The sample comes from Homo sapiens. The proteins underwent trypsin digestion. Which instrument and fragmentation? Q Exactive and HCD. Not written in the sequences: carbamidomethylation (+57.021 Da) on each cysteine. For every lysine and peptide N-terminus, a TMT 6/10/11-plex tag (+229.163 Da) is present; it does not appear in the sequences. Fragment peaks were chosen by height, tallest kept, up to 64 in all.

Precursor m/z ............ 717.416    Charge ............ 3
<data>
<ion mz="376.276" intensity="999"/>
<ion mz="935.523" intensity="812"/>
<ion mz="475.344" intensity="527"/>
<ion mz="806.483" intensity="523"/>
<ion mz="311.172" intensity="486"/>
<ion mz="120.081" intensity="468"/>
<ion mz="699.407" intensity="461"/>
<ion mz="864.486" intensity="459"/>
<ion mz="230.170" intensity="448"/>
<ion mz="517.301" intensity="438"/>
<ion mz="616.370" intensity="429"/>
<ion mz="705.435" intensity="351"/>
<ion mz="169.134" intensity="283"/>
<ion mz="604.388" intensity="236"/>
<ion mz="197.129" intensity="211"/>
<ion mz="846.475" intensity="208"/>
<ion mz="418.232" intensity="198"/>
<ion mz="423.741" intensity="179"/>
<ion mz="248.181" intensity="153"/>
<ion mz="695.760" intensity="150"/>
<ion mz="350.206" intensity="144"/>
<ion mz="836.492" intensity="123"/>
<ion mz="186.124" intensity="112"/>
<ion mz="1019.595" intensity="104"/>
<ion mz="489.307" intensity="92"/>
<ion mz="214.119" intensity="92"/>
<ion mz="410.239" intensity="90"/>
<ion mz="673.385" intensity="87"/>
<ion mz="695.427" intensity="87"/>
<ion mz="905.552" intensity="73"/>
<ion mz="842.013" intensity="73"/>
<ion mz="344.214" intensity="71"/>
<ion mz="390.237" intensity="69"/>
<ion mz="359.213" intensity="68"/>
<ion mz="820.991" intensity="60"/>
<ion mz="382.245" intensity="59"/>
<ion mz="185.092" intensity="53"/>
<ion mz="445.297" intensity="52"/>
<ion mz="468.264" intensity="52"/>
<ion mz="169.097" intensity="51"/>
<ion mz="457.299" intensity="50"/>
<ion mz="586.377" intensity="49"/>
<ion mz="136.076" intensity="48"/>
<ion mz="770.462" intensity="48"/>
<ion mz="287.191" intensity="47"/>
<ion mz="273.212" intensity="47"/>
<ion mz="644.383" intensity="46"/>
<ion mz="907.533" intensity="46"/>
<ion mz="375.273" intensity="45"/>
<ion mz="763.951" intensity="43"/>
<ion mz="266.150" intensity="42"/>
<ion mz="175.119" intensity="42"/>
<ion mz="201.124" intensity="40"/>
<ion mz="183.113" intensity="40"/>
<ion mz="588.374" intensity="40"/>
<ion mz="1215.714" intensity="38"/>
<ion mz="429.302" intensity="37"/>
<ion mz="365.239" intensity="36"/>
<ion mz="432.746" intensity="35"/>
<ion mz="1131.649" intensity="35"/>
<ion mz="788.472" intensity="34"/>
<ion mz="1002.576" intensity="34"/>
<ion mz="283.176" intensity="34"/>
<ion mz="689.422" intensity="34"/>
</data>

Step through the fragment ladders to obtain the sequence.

A neutral mass of 2149.226 Da follows from the precursor at m/z 717.416 with charge 3+.

y ladder as read from the C-terminus, with water plus a proton (19.018) as the base:
y1 376.276: +357.258 = K(+229.16)
y2 475.344: +99.068 = V
y3 604.388: +129.044 = E
y4 705.435: +101.047 = T
y5 806.483: +101.048 = T
y6 905.552: +99.069 = V
y7 1019.595: +114.043 = N
y9 1215.714: +196.119 = a gap that could be P + V
From: last y ion; to: whole peptide (MH+); difference: 934.52 = residues left unassigned

b ladder from the N-terminus, baseline proton = 1.007:
b1 287.191: +286.184 = G with the terminal +229.16
b2 418.232: +131.041 = M
b3 517.301: +99.069 = V
b4 616.370: +99.069 = V
b6 864.486: +248.116 = a gap that could be F + T
b7 935.523: +71.037 = A
b9 1131.649: +196.126 = a gap that could be P + V

The steps fix GMVV[248.116]A[196.126]NVTTEVK, where a mass stands for residues that they leave open.

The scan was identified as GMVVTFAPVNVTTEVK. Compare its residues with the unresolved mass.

- TF: calculated 248.116, observed 248.116
- PV: calculated 196.121, observed 196.126
Calculated mass 2149.222 Da; observed 2149.226 Da.

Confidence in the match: 99%
Annotation:
| m/z | ion |
|---|---|
| 376.28 | y1 |
| 935.52 | b7 |
| 475.34 | y2 |
| 806.48 | y5 |
| 311.17 | internal PVN |
| 120.08 | imm(F) |
| 699.41 | b5-H2O |
| 864.49 | b6 |
| 230.17 | cleaved tag |
| 517.30 | b3 |
| 616.37 | b4 |
| 705.44 | y4 |
| 169.13 | internal PV-CO |
| 604.39 | y3 |
| 197.13 | internal PV |
| 846.48 | b6-H2O |
| 418.23 | b2 |
| 836.49 | a6 |
| 186.12 | internal VN-CO |
| 1019.60 | y7 |
| 489.31 | a3 |
| 214.12 | internal VN |
| 410.24 | internal PVNV |
| 905.55 | y6 |
| 344.21 | y4-H2O(2+) |
| 390.24 | a2 |
| 169.10 | internal AP |
| 586.38 | y3-H2O |
| 287.19 | b1 |
| 907.53 | a7 |
| 201.12 | internal VT |
| 183.11 | internal VT-H2O |
| 588.37 | a4 |
| 1215.71 | y9 |
| 1131.65 | b9 |
| 788.47 | y5-H2O |
| 1002.58 | y7-NH3 |